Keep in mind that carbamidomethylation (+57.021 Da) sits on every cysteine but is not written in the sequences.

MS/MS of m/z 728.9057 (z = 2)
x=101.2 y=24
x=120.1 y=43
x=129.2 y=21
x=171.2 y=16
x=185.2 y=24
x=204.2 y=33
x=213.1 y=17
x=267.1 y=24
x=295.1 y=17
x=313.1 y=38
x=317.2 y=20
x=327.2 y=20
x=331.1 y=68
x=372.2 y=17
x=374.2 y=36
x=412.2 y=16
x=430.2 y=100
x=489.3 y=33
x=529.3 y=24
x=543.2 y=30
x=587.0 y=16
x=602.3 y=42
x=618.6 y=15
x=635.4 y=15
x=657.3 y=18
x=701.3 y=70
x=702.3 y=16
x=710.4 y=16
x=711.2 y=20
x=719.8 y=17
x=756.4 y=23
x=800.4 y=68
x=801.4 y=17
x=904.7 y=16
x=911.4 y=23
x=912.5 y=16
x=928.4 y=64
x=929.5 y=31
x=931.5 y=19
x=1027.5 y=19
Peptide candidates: none found

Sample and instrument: The sample originates from Mus musculus. Recorded for this sample: material: cells; treatment: bait: wild-type EGFP-ANKRD11. Digestion of the proteins employed trypsin. The experiment used HCD for fragmentation. Fragment masses are of low resolution, good to about 0.5 m/z.